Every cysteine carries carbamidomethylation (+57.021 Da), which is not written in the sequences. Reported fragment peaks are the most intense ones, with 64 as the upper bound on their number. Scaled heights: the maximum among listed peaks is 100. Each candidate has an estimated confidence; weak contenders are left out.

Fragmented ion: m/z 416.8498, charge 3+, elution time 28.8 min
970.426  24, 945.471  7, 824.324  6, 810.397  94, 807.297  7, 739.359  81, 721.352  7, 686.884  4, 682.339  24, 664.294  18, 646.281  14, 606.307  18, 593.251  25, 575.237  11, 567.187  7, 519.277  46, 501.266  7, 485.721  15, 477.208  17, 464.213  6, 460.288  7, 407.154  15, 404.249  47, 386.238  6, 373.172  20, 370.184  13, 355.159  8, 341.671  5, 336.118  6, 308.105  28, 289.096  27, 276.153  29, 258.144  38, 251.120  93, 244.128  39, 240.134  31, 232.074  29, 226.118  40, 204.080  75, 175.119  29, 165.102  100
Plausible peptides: {"MFCAGYDKEK": "confident, 99%"}
Mods: only the fixed ones; Formula: C54H81N13O17S2; Calculated monoisotopic mass: 1247.5315 Da; Cleavages seen: 8 of 9; Protein: coagulation factor Xa (f10, A0A1S3MXE9); Measured neutral mass: 1247.528 Da; Residues the ladder does not order: E9-K10
Assignments: int. CA-28 at 204.080; int. CA at 232.074; int. DK at 244.128; a_2 at 251.120; y_2-18 at 258.144; y_2 at 276.153; int. CAG at 289.096; int. FC at 308.105; int. GYD at 336.118; y_5(2+) at 341.671; y_6(2+) at 370.184; y_9(3+) at 373.172; y_3-18 at 386.238; y_3 at 404.249; int. AGYD at 407.154; int. GYDK at 464.213; y_8-17(2+) at 477.208; y_8(2+) at 485.721; y_4-18 at 501.266; y_4 at 519.277; y_5 at 682.339; y_6-18 at 721.352; y_6 at 739.359; y_7 at 810.397; y_8 at 970.426

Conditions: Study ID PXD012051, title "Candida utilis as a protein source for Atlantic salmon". Origin (species): Salmo salar. Atlantic salmon were fed a fishmeal control diet or diets with soybean meal and/or Candida utilis yeast to study distal intestine responses and plasma proteome changes. Plasma from four fish per diet (fishmeal, soybean meal, soybean meal plus 200 g/kg C. utilis, fishmeal plus 200 g/kg C. utilis) was sampled after 30 days of feeding and analysed by label-free proteomics. Recorded for this sample: material: blood plasma. Digestion was done with trypsin. MS instrument: Q Exactive.